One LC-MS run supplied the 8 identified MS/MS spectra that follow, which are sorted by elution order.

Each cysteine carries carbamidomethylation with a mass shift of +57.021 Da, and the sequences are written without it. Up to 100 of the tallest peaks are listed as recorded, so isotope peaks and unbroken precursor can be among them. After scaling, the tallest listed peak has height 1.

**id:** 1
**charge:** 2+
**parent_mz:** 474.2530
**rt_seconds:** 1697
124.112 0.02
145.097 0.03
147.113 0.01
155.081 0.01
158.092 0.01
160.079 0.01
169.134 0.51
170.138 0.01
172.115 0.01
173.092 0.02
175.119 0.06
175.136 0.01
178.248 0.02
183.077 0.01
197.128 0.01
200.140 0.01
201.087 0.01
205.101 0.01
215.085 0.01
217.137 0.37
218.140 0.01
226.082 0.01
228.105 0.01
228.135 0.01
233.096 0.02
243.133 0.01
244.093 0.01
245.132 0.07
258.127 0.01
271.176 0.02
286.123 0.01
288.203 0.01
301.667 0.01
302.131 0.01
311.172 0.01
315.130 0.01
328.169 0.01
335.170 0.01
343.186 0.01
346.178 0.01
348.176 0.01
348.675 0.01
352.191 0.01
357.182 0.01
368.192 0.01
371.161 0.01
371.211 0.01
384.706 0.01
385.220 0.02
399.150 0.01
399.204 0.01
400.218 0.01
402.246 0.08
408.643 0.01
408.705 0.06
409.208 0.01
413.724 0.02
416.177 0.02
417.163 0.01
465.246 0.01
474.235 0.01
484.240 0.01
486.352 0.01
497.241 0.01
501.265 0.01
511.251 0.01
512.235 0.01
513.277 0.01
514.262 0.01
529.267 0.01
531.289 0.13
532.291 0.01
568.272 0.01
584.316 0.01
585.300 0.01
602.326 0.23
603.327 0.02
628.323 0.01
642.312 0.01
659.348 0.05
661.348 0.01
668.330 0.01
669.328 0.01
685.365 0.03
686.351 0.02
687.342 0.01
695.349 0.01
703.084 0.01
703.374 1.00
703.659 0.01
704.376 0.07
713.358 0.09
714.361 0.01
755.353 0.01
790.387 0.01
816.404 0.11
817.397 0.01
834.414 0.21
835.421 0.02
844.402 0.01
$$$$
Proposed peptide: LMTAENIR - high, 99%
PTMs: none
Elemental formula: C39H70N12O13S
Precursor mass error: +0.9 ppm
Share of listed intensity explained: 74%
Assignments:
ion	m/z
int(TA-CO)	145.097
int(TA-H2O)	155.081
y1-NH3	158.092
int(TA)	173.092
y1	175.119
int(AE-H2O)	183.077
int(NI-CO)	200.140
int(AE)	201.087
int(MT-CO)	205.101
int(MT-H2O)	215.085
a2	217.137
a2 isotope	218.140
int(EN-H2O)	226.082
int(NI)	228.135
int(MT)	233.096
int(EN)	244.093
b2	245.132
y2-NH3	271.176
y2	288.203
y5^2	301.667
int(AEN)	315.130
b3-H2O	328.169
y6-H2O^2	343.186
b3	346.178
y6^2	352.191
y3-NH3	385.220
b4-H2O	399.204
y3	402.246
y7-H2O^2	408.705
y7-H2O^2 isotope	409.208
int(TAEN)	416.177
parent-H2O^2	465.246
y4-H2O	513.277
y4-NH3	514.262
y4	531.289
y4 isotope	532.291
y5-H2O	584.316
y5-NH3	585.300
y5	602.326
y5 isotope	603.327
y6-H2O	685.365
y6-NH3	686.351
y6	703.374
y6 isotope	704.376
y7-H2O	816.404
y7	834.414
y7 isotope	835.421

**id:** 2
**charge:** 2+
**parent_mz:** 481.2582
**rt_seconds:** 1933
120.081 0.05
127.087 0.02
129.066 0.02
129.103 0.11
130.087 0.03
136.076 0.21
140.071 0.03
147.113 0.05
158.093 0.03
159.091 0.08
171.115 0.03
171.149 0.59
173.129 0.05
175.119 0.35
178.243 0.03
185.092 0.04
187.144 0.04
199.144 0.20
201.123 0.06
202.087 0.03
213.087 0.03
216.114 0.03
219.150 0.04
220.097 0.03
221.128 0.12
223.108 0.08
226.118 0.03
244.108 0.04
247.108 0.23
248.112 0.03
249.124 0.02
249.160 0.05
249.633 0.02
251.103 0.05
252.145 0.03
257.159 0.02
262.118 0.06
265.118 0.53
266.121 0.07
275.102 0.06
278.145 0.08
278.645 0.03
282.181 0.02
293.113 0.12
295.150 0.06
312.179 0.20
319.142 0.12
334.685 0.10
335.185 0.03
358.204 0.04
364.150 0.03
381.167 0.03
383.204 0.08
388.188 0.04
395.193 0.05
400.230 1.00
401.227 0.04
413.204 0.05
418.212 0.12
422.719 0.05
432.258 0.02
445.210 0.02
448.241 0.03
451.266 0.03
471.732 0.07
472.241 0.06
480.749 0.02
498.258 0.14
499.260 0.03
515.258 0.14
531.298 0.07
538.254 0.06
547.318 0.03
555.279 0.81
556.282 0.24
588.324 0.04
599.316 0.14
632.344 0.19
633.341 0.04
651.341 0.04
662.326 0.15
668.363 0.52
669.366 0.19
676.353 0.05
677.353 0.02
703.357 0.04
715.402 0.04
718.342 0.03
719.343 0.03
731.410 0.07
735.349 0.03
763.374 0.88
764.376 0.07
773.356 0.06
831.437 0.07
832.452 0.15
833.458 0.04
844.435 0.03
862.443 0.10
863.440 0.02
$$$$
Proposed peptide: VVTFDPQR - high, 99%
PTMs: none
Elemental formula: C43H68N12O13
Precursor mass error: -1.1 ppm
Share of listed intensity explained: 36%
Taxon: Moorella thermoacetica
Assignments:
ion	m/z
Imm-F	120.081
y1-NH3	158.093
a2	171.149
y1	175.119
b2	199.144
y4-H2O^2	249.124
b3-H2O	282.181
int(TFD)	364.150
y3-NH3	383.204
y3	400.230
y7-H2O^2	422.719
y4	515.258
y5	662.326
y6	763.374
y6 isotope	764.376
y7-H2O	844.435
y7	862.443
y7 isotope	863.440

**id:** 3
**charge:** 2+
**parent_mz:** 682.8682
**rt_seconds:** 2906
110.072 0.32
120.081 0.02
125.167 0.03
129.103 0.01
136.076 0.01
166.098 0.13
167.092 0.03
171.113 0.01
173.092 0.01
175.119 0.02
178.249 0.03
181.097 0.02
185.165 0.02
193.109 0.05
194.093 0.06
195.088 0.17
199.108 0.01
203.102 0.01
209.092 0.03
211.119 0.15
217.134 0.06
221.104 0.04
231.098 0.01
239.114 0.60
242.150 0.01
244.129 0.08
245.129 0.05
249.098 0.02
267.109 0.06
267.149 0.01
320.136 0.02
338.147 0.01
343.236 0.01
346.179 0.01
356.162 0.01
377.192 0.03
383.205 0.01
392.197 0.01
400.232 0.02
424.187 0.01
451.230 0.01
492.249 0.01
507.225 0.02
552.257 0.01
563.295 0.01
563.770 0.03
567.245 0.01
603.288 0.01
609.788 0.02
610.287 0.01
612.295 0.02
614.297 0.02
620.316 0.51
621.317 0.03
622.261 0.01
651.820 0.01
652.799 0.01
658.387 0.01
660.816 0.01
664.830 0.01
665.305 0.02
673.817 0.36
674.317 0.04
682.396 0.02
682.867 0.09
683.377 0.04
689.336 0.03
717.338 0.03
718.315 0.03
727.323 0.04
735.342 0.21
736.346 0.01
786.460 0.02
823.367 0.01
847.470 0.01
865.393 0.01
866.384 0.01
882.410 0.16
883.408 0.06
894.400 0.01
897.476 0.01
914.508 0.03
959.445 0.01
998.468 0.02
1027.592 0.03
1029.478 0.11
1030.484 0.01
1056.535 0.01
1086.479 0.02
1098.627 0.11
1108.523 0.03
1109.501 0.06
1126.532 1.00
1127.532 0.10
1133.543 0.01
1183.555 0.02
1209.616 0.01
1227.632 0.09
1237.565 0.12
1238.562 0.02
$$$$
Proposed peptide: HEALQQELAGLR - high, 99%
PTMs: none
Elemental formula: C58H97N19O19
Precursor mass error: +0.8 ppm
Share of listed intensity explained: 23%
Assignments:
ion	m/z
Imm-H	110.072
y1	175.119
a2	239.114
int(LAG)	242.150
b2-H2O	249.098
b2	267.109
b3-H2O	320.136
b3	338.147
b4	451.230
y6	658.387
parent^2	682.867
b6-H2O	689.336
y8-NH3	897.476
y8	914.508
y9	1027.592
y10	1098.627

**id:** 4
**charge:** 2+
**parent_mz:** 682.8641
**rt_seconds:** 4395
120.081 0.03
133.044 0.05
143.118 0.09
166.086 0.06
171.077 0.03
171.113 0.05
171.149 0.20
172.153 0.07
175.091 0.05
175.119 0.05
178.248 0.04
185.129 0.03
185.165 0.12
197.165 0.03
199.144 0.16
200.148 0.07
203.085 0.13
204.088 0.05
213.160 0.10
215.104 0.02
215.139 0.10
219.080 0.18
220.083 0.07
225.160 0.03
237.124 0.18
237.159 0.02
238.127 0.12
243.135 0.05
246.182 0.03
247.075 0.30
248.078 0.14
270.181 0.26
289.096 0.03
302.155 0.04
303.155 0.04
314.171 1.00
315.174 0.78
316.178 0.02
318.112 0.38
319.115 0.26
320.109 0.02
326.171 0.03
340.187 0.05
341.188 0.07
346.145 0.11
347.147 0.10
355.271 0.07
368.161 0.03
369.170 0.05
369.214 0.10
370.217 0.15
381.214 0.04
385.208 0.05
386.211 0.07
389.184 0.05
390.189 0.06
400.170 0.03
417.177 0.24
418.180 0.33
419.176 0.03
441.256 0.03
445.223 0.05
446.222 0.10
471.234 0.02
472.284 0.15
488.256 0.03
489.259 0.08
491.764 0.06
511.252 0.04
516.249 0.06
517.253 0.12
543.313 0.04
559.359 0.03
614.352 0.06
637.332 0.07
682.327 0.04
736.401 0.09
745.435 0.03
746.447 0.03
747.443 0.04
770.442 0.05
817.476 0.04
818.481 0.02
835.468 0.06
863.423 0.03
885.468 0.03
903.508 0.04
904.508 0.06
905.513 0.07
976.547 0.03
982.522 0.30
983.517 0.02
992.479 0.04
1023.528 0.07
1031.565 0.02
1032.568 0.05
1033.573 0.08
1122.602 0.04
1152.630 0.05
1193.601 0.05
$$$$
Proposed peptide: EIVGMVVGSGFAAK - fairly high, 90%
PTMs: none
Elemental formula: C61H101N15O18S
Precursor mass error: -2.4 ppm
Share of listed intensity explained: 6%
Assignments:
ion	m/z
Imm-F	120.081
a2	215.139
b2	243.135
b4-H2O	381.214
y7	637.332
y8	736.401
y9	835.468
y11	1023.528
y12	1122.602
Another precursor seems to contribute: VLGLPDGVAAPEVK [z=2] - b2 213.160, y2 246.182, b3 270.181, y5 543.313, y6 614.352, y8 770.442, y9 885.468, y10 982.522, y12 1152.630

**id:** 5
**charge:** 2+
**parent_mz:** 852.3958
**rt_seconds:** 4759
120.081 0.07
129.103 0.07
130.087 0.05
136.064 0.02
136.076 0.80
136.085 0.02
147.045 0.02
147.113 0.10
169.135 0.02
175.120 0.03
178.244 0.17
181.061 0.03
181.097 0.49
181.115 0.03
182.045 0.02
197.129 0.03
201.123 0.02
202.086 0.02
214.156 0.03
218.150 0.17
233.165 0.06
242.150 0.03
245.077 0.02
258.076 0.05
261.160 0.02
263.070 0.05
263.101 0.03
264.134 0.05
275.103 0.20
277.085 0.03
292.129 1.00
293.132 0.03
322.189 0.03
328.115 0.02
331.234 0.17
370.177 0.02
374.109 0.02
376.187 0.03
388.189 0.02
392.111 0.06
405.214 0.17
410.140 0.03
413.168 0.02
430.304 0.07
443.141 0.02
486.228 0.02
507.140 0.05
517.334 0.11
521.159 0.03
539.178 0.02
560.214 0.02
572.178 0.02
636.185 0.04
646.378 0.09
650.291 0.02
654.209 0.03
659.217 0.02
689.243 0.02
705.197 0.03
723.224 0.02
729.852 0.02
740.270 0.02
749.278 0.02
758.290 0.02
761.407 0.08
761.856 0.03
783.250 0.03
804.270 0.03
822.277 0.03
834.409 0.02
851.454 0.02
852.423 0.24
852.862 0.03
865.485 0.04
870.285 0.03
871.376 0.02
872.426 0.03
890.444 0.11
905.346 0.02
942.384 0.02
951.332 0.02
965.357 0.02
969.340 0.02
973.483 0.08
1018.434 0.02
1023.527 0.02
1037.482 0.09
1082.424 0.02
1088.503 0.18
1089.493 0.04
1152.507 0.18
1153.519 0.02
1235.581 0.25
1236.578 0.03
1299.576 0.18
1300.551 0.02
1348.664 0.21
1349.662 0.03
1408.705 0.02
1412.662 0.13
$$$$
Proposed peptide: YQLFDM(ox)EDESVLAK - high, 99%
PTMs: oxidation on M6
Elemental formula: C75H114N16O27S
Precursor mass error: +0.6 ppm
Share of listed intensity explained: 68%
Assignments:
ion	m/z
Imm-F	120.081
y1-H2O	129.103
y1-NH3	130.087
Imm-Y	136.076
y1	147.113
y2-NH3	201.123
int(QL-CO)	214.156
y2	218.150
int(LF-CO)	233.165
int(QL)	242.150
int(ED)	245.077
int(LF)	261.160
int(DM(ox))	263.070
int(FD)	263.101
a2	264.134
b2-NH3	275.103
int(M(ox)E)	277.085
b2	292.129
b2 isotope	293.132
y3	331.234
int(LFD)	376.187
b3-NH3	388.189
int(DM(ox)E)	392.111
b3	405.214
int(FDM(ox))	410.140
y4	430.304
int(DM(ox)ED)	507.140
y5	517.334
int(FDM(ox)E)	539.178
y6	646.378
y11^2	650.291
y7	761.407
y13-H2O^2	761.856
y8	890.444
y9-CH4SO	973.483
y9	1037.482
y10	1152.507
y10 isotope	1153.519
y11-CH4SO	1235.581
y11-CH4SO isotope	1236.578
y11	1299.576
y12-CH4SO	1348.664
y12-CH4SO isotope	1349.662
y12	1412.662

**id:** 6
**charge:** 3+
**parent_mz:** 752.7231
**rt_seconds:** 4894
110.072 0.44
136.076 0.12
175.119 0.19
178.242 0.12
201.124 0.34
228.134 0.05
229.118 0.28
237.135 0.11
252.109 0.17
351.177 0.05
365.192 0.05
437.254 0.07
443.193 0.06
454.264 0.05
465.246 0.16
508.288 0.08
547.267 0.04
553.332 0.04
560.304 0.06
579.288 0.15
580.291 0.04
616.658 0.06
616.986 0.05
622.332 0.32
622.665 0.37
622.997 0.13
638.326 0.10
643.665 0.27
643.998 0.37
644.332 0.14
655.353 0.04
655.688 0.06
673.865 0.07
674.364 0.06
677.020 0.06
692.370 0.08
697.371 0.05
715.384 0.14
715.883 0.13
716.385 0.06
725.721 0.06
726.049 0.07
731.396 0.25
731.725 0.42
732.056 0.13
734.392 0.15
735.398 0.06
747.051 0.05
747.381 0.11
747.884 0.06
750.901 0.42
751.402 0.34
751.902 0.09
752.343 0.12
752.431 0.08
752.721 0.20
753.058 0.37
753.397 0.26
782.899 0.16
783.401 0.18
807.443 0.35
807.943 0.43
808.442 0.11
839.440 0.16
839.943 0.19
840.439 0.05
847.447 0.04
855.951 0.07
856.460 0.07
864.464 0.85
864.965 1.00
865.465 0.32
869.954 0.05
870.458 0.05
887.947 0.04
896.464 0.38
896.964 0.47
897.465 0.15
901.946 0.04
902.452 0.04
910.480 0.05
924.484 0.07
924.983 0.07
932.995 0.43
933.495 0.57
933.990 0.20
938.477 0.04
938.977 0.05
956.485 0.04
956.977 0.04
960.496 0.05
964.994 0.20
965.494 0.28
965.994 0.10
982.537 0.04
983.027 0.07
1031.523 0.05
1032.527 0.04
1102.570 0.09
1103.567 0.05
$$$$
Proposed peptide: DLVHNLAM(ox)QVAASRPEYVAR - high, 99%
PTMs: oxidation on M8
Elemental formula: C97H158N30O30S
Precursor mass error: -0.3 ppm
Share of listed intensity explained: 81%
Assignments:
ion	m/z
Imm-H	110.072
Imm-Y	136.076
y1	175.119
a2	201.124
b2	229.118
int(VHN)	351.177
int(HNL)	365.192
a4	437.254
b4	465.246
y4	508.288
y10^2	560.304
b5	579.288
b5 isotope	580.291
y17^3	643.665
y17^3 isotope	643.998
y17^3 2nd isotope	644.332
y12^2	673.865
y12^2 isotope	674.364
b6	692.370
y13-CH4SO^2	715.384
y13-CH4SO^2 isotope	715.883
y13-CH4SO^2 2nd isotope	716.385
parent-CH4SO^3	731.396
parent-CH4SO^3 isotope	731.725
parent-CH4SO^3 2nd isotope	732.056
y6	734.392
y6 isotope	735.398
parent-NH3^3	747.051
y13^2	747.381
y13^2 isotope	747.884
y14-CH4SO^2	750.901
y14-CH4SO^2 isotope	751.402
y14-CH4SO^2 2nd isotope	751.902
parent^3	752.721
parent^3 isotope	753.058
parent^3 2nd isotope	753.397
y14^2	782.899
y14^2 isotope	783.401
y15-CH4SO^2	807.443
y15-CH4SO^2 isotope	807.943
y15-CH4SO^2 2nd isotope	808.442
y15^2	839.440
y15^2 isotope	839.943
y15^2 2nd isotope	840.439
y16-CH4SO^2	864.464
y16-CH4SO^2 isotope	864.965
y16-CH4SO^2 2nd isotope	865.465
y16-NH3^2	887.947
y16^2	896.464
y16^2 isotope	896.964
y16^2 2nd isotope	897.465
y17-CH4SO^2	932.995
y17-CH4SO^2 isotope	933.495
y17-CH4SO^2 2nd isotope	933.990
y8-NH3	960.496
y17^2	964.994
y17^2 isotope	965.494
y17^2 2nd isotope	965.994
y9-NH3	1031.523
y9-NH3 isotope	1032.527
y10-NH3	1102.570
y10-NH3 isotope	1103.567

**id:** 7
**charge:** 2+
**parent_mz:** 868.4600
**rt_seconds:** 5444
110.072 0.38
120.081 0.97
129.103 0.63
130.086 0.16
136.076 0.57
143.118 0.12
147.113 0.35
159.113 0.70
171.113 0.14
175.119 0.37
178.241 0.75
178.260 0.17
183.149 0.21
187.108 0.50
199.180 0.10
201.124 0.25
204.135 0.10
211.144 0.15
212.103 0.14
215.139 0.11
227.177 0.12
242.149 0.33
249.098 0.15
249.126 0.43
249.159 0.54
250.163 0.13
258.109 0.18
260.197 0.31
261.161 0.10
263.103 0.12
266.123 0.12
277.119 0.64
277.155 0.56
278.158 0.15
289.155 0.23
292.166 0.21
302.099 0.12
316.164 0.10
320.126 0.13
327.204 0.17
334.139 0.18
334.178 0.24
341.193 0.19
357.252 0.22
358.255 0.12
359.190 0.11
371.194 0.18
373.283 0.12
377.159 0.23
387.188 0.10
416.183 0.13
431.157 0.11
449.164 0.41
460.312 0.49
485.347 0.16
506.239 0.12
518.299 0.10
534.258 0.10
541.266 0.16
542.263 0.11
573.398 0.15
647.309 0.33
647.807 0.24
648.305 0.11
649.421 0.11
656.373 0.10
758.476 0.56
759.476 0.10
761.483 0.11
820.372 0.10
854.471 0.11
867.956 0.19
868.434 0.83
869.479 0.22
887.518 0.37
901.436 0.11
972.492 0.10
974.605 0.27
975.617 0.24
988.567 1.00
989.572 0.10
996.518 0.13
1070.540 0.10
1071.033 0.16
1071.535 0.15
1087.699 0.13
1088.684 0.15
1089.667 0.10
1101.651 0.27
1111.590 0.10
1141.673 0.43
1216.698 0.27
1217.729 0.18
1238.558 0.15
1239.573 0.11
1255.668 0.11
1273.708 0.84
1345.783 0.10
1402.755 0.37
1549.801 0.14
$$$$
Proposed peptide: SVFEGDITEGQISLLK - high, 99%
PTMs: none
Elemental formula: C77H126N18O27
Precursor mass error: +0.8 ppm
Share of listed intensity explained: 38%
Taxon: Moorella thermoacetica
Assignments:
ion	m/z
Imm-F	120.081
y1-H2O	129.103
y1-NH3	130.086
y1	147.113
a2	159.113
b2	187.108
y2	260.197
int(EGD)	302.099
b3-H2O	316.164
int(FEG)	334.139
b3	334.178
y3	373.283
int(GDIT)	387.188
int(FEGD)	449.164
y4	460.312
y5	573.398
y7	758.476
y7 isotope	759.476
y8	887.518
y9	988.567
y9 isotope	989.572
y10	1101.651
y12	1273.708
y13	1402.755
y14	1549.801

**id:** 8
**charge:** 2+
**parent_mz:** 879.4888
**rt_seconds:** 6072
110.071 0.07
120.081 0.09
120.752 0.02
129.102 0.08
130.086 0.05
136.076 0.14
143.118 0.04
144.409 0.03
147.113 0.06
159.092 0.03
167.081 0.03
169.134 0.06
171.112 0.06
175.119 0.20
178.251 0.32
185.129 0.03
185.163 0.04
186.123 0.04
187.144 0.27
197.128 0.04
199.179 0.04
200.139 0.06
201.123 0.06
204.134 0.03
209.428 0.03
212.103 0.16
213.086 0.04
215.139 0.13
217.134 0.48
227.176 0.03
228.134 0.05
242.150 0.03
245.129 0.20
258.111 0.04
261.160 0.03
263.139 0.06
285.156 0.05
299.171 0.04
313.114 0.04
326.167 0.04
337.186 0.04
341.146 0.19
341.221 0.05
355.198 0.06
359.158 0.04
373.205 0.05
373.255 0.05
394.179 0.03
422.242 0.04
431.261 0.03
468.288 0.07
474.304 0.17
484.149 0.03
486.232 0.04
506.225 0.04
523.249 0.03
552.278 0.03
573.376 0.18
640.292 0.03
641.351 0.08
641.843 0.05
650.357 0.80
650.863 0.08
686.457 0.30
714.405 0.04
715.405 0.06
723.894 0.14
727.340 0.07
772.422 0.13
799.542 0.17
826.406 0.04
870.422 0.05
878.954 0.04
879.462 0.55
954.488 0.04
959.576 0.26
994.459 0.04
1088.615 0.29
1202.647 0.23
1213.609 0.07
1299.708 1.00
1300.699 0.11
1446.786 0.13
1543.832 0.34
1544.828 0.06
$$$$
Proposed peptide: TIPFPNECILVTVVR - high, 99%
PTMs: only the fixed ones
Elemental formula: C80H132N20O22S
Precursor mass error: +4.8 ppm
Share of listed intensity explained: 65%
Assignments:
ion	m/z
Imm-F	120.081
y1	175.119
a2	187.144
b2-H2O	197.128
int(IL-CO)	199.179
int(VT)	201.123
int(PN)	212.103
b2	215.139
int(PF-CO)	217.134
int(IL)	227.176
int(PF)	245.129
int(PNE)	341.146
y3	373.255
y4	474.304
y5	573.376
y11-H2O^2	641.351
y11-NH3^2	641.843
y11^2	650.357
y11^2 isotope	650.863
y6	686.457
y12^2	723.894
y13^2	772.422
y7	799.542
y8	959.576
y9	1088.615
y10	1202.647
y11	1299.708
y12	1446.786
y13	1543.832
y13 isotope	1544.828

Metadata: The sample was sourced from Moorella thermoacetica ATCC 39073. Conditions of this sample: strain: ATCC 39073. The digesting enzyme was trypsin. MS instrument: Orbitrap Fusion Lumos | fragmentation: HCD.